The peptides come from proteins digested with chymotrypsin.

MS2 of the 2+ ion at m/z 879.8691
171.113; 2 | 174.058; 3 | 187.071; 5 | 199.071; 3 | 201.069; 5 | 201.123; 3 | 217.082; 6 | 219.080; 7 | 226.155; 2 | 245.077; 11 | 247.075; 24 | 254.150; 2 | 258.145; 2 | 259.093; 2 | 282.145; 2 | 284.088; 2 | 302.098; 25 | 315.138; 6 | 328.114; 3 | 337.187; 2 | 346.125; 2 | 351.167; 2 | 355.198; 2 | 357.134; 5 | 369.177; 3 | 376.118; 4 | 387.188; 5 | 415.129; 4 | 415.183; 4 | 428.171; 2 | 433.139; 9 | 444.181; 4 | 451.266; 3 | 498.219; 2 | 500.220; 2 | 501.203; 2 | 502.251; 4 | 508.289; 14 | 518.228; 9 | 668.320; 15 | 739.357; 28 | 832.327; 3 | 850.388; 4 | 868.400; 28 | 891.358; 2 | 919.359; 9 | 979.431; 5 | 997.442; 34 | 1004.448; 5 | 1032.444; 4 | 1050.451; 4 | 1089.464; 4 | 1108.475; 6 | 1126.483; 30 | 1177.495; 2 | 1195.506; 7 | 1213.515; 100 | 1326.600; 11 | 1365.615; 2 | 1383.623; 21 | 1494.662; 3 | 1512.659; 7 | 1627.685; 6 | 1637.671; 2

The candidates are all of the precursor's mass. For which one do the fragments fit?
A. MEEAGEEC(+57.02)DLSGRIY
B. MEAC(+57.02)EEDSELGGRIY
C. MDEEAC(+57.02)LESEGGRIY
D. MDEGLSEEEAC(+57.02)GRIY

D, peptide MDEGLSEEEAC(+57.02)GRIY.

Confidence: 0.99
Explained peaks: [(171.113, "int(GL)"), (187.071, "int(EG)"), (199.071, "int(SE-H2O)"), (201.123, "int(LS)"), (217.082, "int(SE)"), (219.080, "a2+"), (245.077, "int(DE)"), (247.075, "b2+"), (258.145, "int(GLS)"), (259.093, "int(EE)"), (284.088, "int(DEG-H2O)"), (302.098, "int(DEG)"), (328.114, "int(SEE-H2O)"), (346.125, "int(SEE)"), (376.118, "b3+"), (387.188, "int(EGLS)"), (415.129, "b4-H2O+"), (415.183, "int(DEGL)"), (433.139, "b4+"), (451.266, "y3+"), (508.289, "y4+"), (668.320, "y5+"), (739.357, "y6+"), (850.388, "y7-H2O+"), (868.400, "y7+"), (979.431, "y8-H2O+"), (997.442, "y8+"), (1108.475, "y9-H2O+"), (1126.483, "y9+"), (1195.506, "y10-H2O+"), (1213.515, "y10+"), (1326.600, "y11+"), (1365.615, "y12-H2O+"), (1383.623, "y12+"), (1494.662, "y13-H2O+"), (1512.659, "y13+"), (1627.685, "y14+")]